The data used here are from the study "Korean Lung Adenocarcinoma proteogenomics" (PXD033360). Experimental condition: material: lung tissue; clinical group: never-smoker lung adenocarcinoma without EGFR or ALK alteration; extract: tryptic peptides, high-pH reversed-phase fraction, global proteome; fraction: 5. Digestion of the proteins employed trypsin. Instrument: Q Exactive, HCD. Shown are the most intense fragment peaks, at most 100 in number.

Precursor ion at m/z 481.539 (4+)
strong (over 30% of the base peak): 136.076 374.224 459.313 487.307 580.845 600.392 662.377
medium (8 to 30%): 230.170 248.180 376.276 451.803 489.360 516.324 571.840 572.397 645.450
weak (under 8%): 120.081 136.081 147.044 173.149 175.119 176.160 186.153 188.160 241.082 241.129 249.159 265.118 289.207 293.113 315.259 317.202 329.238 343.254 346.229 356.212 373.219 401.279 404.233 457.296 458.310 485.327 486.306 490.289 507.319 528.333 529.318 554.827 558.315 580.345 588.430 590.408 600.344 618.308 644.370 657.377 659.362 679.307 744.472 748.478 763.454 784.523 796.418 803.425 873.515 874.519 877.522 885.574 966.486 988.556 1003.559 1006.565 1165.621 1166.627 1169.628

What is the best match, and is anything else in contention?
(tmt)-SGLIYEETRGVLK(tmt) - 0.99

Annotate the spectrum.
136.076 = Y immonium, 230.170 = intact tag, 265.118 = YE-CO internal, 289.207 = a1+, 293.113 = YE internal, 317.202 = b1+, 346.229 = a2+, 356.212 = b2-H2O+, 374.224 = b2+, 376.276 = y1+, 401.279 = y5++, 451.803 = y6++, 459.313 = a3+, 487.307 = b3+, 489.360 = y2+, 507.319 = y7-H2O++, 516.324 = y7++, 571.840 = y8-H2O++, 572.397 = a4+, 580.845 = y8++, 588.430 = y3+, 600.392 = b4+, 645.450 = y4+, 662.377 = y9++, 763.454 = b5+, 784.523 = y5-NH3+, 885.574 = y6-NH3+

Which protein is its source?
Histone H4 (H4C1, P62805), residues 48 to 60.

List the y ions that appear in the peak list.
y1, y2, y3, y4, y5, y6, y7, y8 and y9.

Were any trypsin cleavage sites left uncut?
missed=1; after R9.

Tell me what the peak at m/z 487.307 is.
The signal at m/z 487.307 is annotated b3+: the first 3 residues (SGL), charge 1+.